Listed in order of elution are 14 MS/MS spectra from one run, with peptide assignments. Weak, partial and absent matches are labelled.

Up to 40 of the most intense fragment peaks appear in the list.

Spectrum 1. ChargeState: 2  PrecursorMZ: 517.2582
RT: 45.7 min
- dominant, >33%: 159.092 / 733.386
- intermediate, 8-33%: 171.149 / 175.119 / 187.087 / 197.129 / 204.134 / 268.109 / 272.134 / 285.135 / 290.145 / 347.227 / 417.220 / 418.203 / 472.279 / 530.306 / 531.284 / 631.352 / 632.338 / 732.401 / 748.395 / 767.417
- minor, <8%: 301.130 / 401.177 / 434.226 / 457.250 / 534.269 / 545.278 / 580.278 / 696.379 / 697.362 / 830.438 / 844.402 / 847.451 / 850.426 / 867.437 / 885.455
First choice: GGWTTIQN(+0.98)R, 0.98
Peak annotations:
159.09,imm(W)
175.12,y1
272.13,y2-H2O
290.15,y2
301.13,b3
401.18,y3-NH3
418.20,y3
531.28,y4
632.34,y5
733.39,y6

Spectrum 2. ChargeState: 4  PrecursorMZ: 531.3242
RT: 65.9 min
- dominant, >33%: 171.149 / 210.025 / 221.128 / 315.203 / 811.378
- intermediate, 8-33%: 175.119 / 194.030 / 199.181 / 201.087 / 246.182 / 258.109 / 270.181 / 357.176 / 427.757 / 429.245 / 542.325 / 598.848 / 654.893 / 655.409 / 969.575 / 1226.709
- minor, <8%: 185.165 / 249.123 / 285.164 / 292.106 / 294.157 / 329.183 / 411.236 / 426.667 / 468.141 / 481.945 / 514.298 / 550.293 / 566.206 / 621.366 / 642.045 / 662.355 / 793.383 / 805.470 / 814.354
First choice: VVAEGVLVKKETNVLLNPAK with an M+1 precursor, 0.90
Peak annotations:
171.15,a2
258.11,internal AEG
270.18,b3
315.20,y3
357.18,internal VAEG
411.24,y4-H2O
429.25,y4
542.33,y5
655.41,y6
969.58,y9
1226.71,y11

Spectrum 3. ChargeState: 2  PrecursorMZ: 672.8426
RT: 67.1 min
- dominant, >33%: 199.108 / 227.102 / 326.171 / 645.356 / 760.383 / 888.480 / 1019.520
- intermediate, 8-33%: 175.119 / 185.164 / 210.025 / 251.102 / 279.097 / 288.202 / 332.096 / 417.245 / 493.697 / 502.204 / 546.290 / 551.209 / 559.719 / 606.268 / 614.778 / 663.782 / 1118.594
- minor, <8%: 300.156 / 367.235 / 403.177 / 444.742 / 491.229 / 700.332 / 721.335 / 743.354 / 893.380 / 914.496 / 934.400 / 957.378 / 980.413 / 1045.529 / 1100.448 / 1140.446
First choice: (+26.02)-AEVMKDVEELR, 0.90
Peak annotations:
175.12,y1
199.11,a2
227.10,b2
288.20,y2
326.17,b3
417.25,y3
444.74,y7 2+
546.29,y4
645.36,y5
700.33,b6
743.35,y6-NH3
760.38,y6
888.48,y7
1019.52,y8
1118.59,y9

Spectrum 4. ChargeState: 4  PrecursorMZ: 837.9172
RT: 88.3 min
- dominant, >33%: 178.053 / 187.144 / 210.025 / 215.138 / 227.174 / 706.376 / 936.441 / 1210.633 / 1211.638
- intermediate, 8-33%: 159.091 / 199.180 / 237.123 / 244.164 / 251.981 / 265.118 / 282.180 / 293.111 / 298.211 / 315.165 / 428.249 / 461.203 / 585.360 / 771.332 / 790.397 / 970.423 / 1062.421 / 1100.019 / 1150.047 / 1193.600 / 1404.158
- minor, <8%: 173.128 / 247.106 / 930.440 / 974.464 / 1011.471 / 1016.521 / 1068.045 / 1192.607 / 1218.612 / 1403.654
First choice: ISVQIPEADKDMYEC(+57.02)SVSHAMLKEPIVEK with an M+2 precursor, 0.60
Peak annotations:
173.13,a2
282.18,b3-H2O
428.25,b4
585.36,y5
974.46,b17-H2O 2+
1403.65,y24 2+
1404.16,y24 2+ iso1

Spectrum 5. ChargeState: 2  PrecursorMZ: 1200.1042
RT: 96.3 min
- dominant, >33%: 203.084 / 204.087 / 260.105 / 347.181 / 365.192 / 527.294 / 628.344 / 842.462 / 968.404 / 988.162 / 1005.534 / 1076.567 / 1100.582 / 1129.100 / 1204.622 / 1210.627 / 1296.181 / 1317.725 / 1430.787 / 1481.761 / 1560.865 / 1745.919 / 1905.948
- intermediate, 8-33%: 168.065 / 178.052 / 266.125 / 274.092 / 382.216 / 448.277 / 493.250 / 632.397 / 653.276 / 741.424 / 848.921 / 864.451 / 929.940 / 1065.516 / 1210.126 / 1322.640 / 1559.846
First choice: LNHQC(+57.02)WEILQAYTITPTPGR with an M+1 precursor, 0.99
Peak annotations:
266.13,internal HQ
347.18,b3-H2O
365.19,b3
493.25,b4
527.29,y5
628.34,y6
653.28,b5
741.42,y7
842.46,y8
864.45,y15-H2O 2+
968.40,b7
1005.53,y9
1076.57,y10
1204.62,y11
1317.73,y12
1322.64,b10
1430.79,y13
1559.85,y14
1745.92,y15
1905.95,y16

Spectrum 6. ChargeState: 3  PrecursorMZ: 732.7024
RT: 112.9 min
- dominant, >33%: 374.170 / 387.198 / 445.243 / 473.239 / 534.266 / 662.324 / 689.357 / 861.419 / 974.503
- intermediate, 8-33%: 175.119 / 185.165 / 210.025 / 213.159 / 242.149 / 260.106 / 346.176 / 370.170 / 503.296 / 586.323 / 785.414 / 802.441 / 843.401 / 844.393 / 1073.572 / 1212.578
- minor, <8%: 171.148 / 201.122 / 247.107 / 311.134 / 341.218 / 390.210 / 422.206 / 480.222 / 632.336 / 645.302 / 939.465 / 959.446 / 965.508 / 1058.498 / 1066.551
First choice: DTEEIRNTVATYLGEIQSR with an M+1 precursor, 0.99
Peak annotations:
175.12,y1
390.21,y3
480.22,b8 2+
503.30,y4
632.34,y5
689.36,y6
785.41,y7-NH3
802.44,y7
959.45,b8
965.51,y8
1066.55,y9
1212.58,b11-H2O

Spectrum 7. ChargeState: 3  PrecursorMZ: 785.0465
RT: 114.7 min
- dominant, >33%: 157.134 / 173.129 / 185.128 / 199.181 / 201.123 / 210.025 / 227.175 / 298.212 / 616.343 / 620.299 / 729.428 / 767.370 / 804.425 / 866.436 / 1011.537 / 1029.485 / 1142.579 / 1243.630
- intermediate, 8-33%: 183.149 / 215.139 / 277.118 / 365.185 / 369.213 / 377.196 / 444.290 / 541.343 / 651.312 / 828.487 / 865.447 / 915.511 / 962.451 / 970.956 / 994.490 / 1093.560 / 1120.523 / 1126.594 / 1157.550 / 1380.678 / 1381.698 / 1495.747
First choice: IADLSTEENHTLYVFGWMAR, 0.98
Peak annotations:
157.13,a2
185.13,b2
377.20,y3
620.30,y5
767.37,y6
866.44,y7
962.45,y16-NH3 2+
970.96,y16 2+
1029.49,y8
1120.52,y19 2+
1142.58,y9
1243.63,y10
1380.68,y11

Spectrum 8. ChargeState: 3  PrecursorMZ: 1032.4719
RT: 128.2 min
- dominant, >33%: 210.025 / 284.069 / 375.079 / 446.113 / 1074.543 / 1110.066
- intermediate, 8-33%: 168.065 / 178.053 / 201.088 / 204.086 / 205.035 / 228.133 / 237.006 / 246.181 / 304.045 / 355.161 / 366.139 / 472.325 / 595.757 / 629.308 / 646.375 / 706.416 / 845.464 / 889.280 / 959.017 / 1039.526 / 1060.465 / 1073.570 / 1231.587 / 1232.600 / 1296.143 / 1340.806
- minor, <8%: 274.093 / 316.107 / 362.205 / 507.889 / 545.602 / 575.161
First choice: C(+39.99)C(+57.02)AAEDQAAC(+57.02)FTEEAPKLVSESAELVKV, 0.40
Peak annotations:
246.18,y2
304.05,b2
375.08,b3
446.11,b4
575.16,b5
889.28,b8

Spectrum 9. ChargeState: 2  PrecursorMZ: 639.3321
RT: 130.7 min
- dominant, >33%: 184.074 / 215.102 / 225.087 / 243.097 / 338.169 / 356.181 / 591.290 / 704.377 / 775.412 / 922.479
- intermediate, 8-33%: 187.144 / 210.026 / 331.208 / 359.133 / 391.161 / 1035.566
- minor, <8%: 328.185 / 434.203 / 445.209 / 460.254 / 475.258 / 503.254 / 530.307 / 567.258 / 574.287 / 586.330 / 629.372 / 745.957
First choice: (+26.02)-ESLFAIMEVGR, 0.90
Peak annotations:
215.10,a2
225.09,b2-H2O
243.10,b2
328.19,a3
331.21,y3
338.17,b3-H2O
356.18,b3
445.21,internal AIME
460.25,y4
475.26,a4
503.25,b4
574.29,b5
591.29,y5
704.38,y6
775.41,y7
922.48,y8
1035.57,y9

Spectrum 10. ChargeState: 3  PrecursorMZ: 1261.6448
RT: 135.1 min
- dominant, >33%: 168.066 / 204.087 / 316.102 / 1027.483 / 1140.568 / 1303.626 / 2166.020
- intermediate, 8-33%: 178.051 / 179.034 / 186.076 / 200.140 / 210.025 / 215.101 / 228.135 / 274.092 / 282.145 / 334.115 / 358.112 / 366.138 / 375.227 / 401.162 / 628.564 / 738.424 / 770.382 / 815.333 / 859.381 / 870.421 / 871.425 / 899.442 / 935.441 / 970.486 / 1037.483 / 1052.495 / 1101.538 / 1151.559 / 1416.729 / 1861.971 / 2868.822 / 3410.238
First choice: NLMFKDSAQKLVQLPTTTDSFLYLGAEYMSTIR with an M+1 precursor, 0.85
Peak annotations:
200.14,a2
228.14,b2
770.38,y6
899.44,y7
970.49,y8
1027.48,y9
1101.54,b20-NH3 2+
1140.57,y10
1303.63,y11
1416.73,y12
2166.02,y19

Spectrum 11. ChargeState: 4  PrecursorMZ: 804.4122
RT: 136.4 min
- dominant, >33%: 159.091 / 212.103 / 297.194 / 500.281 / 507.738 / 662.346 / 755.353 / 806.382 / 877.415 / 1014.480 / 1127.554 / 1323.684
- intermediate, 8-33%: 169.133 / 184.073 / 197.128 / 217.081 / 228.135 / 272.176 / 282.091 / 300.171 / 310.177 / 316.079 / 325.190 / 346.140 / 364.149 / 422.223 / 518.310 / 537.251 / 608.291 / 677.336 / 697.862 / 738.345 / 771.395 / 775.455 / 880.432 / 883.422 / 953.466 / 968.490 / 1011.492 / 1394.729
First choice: WLTLNTQQPGGIFSEFAPVIHAEMTGNVR with an M+1 precursor, 0.85
Peak annotations:
159.09,imm(W)
169.13,internal PV-CO
197.13,internal PV
212.10,internal PGG
217.08,internal SE
228.14,internal LN
272.18,a2
300.17,b2
346.14,internal FSE-H2O
364.15,internal FSE
507.74,y9 2+
518.31,internal PVIHA
662.35,y12 2+
677.34,y6
697.86,y13 2+
771.40,y14 2+
806.38,y7
877.42,y8
968.49,b8-NH3
1014.48,y9
1127.55,y10
1323.68,y12
1394.73,y13

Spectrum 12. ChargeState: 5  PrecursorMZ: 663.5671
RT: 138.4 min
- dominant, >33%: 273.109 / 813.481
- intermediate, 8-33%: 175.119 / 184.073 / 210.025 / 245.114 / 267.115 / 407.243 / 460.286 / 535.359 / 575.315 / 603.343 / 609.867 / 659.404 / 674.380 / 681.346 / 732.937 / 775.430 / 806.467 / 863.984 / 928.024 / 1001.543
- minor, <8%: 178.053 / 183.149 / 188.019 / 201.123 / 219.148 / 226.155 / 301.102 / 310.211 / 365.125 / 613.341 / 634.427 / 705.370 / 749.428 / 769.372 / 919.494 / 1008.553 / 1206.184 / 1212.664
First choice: GFC(+57.02)IAEPKPLVVFQDFFVSLRLPYSVKR with an M+1 precursor, 0.90
Peak annotations:
175.12,y1
310.21,internal PLV
365.13,b3
535.36,internal PKPLV
575.32,internal PYSVK
609.87,y10 2+
634.43,internal PKPLVV
659.40,y11 2+
732.94,y12 2+
749.43,y6
806.47,y13 2+
863.98,y14 2+
919.49,y15-NH3 2+
928.02,y15 2+
1001.54,y16 2+

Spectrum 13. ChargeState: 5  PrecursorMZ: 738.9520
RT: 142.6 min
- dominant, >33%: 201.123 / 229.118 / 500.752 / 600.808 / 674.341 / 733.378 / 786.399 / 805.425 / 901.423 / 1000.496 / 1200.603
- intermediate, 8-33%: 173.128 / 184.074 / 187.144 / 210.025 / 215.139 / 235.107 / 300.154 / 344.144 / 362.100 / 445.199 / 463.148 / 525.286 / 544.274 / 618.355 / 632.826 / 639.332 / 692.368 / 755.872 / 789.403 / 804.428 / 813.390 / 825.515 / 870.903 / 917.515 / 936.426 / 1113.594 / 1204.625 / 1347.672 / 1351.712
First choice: MKQTVEAMQTILDDLTMDDYFSIVDFNHNVR with an M+1 precursor, 0.85
Peak annotations:
173.13,internal TV-CO
187.14,internal TI-CO
201.12,internal TV
215.14,internal TI
229.12,internal VE
235.11,internal FS
300.15,internal VEA
344.14,internal LDD
362.10,internal MDD
463.15,internal TMDD
500.75,y8 2+
525.29,y4
600.81,y10 2+
639.33,y5
674.34,y11 2+
755.87,y12 2+
786.40,y6
813.39,y13 2+
870.90,y14 2+
901.42,y7
936.43,y15 2+
1000.50,y8
1113.59,y9
1200.60,y10
1347.67,y11

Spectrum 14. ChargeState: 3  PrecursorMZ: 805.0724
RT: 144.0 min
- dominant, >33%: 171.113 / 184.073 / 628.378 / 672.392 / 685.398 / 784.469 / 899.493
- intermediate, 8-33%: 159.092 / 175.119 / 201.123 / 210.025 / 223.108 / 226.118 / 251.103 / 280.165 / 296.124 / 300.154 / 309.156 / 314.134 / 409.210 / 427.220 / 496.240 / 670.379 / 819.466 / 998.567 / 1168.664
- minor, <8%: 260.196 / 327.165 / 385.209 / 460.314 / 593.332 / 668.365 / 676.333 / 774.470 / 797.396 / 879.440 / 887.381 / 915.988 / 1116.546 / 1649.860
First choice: SYFPQTWM(+15.99)WGIVDVGPSGLVR with an M+2 precursor, 0.70; or SYFPQTWMW(+15.99)GIVDVGPSGLVR with an M+2 precursor, 0.10; or SYFPQTW(+15.99)MWGIVDVGPSGLVR with an M+2 precursor, 0.05
Peak annotations, taking the likeliest candidate:
159.09,imm(W)
171.11,internal GI
175.12,y1
223.11,a2
226.12,internal PQ
251.10,b2
309.16,internal PQT-H2O
327.17,internal PQT
385.21,internal GIVD
628.38,y6
685.40,y7
784.47,y8
899.49,y9
998.57,y10
1168.66,y12

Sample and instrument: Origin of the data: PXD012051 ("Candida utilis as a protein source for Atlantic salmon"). The sample originates from Salmo salar. Sample details: material: blood plasma. Proteins were digested with trypsin. Spectra from Q Exactive.